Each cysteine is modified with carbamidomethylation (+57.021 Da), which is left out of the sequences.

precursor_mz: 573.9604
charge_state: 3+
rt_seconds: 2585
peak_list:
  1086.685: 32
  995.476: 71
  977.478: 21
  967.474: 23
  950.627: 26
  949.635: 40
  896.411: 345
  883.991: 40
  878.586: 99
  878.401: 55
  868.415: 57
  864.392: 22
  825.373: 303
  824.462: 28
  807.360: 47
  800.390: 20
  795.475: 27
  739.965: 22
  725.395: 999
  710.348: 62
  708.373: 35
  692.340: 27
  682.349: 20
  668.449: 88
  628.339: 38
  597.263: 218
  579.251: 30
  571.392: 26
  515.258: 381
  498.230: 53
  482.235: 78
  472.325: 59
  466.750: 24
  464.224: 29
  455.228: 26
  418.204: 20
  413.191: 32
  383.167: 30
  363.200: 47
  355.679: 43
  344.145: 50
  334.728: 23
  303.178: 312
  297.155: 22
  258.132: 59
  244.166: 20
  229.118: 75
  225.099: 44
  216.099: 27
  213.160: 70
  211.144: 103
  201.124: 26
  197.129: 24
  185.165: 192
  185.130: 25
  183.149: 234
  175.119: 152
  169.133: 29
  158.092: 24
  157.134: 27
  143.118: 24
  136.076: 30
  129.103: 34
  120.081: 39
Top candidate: HSGTVDLDAVPLPDGAR, probability 99%
Modified residues: none
Elemental formula: C73H118N22O26
Mass error: +0.4 ppm
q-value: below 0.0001
Organism: Frankia alni
Precursor neutral mass: 1718.859 Da
Residues whose order the peaks leave open: H1-S2, G3-T4, G15-A16
Fragment annotation: 175.119: y_1 +R; 303.178: y_3 +GA; 418.204: y_4 +D; 515.258: y_5 +P; 258.132: y_5++; 628.339: y_6 +L; 725.395: y_7 +P; 363.200: y_7++; 824.462: y_8 +V; 225.099: b_2 +HS; 383.167: b_4 +GT; 482.235: b_5 +V; 597.263: b_6 +D; 710.348: b_7 +L; 355.679: b_7++; 825.373: b_8 +D; 413.191: b_8++; 896.411: b_9 +A; 995.476: b_10 +V; 158.092: y_1-NH3; 498.230: y_5-NH3; 708.373: y_7-NH3; 464.224: b_5-H2O; 579.251: b_6-H2O; 692.340: b_7-H2O; 807.360: b_8-H2O; 878.401: b_9-H2O; 977.478: b_10-H2O; 682.349: a_7; 868.415: a_9; 169.133: internal-VP-CO; 183.149: internal-PL-CO; 197.129: internal-VP; 201.124: internal-TV; 211.144: internal-PL; 229.118: internal-DL; 344.145: internal-DLD

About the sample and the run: Organism of origin: Frankia alni ACN14a. Conditions of this sample: strain: ACN14a. Enzymatic digestion was performed using trypsin. Instrument of acquisition: Q Exactive.